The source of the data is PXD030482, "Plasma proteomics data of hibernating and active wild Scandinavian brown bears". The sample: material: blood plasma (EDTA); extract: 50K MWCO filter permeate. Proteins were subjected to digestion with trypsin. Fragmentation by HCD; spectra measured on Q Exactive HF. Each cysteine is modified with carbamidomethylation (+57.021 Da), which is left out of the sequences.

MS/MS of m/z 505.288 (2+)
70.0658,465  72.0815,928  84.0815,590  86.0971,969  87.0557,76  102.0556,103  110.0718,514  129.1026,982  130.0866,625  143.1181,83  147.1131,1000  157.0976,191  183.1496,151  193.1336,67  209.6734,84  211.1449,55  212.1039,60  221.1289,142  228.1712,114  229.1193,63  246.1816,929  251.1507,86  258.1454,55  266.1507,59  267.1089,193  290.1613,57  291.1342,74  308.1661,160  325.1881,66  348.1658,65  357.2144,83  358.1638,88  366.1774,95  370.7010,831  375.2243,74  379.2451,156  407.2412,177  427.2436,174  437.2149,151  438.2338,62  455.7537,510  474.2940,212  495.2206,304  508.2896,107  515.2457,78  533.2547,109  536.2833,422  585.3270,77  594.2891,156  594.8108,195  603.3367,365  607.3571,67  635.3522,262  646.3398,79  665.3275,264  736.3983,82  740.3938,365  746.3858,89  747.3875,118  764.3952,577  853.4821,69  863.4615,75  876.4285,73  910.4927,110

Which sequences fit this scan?
VGLHEVEVK
Match confidence: firm

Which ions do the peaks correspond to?
ion	m/z
imm(V)	72.0815
imm(K-NH3)	84.0815
imm(L/I)	86.0971
imm(E)	102.0556
imm(H)	110.0718
a2	129.1026
y1-NH3	130.0866
y1	147.1131
b2	157.0976
y2-H2O	228.1712
internal EV	229.1193
y2	246.1816
internal LH	251.1507
internal HE	267.1089
internal HEV-H2O	348.1658
y3-H2O	357.2144
internal EVE	358.1638
internal HEV	366.1774
y6²⁺	370.7010
y3	375.2243
a4	379.2451
b4	407.2412
y7²⁺	427.2436
internal GLHE	437.2149
y8²⁺	455.7537
y4	474.2940
internal HEVE	495.2206
a5	508.2896
b5	536.2833
y5-H2O	585.3270
y5	603.3367
a6	607.3571
b6	635.3522
a7	736.3983
y6	740.3938
b7-H2O	746.3858
b7	764.3952
y7	853.4821
b8	863.4615
y8	910.4927

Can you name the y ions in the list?
y1, y2, y3, y4, y5, y6, y7 and y8.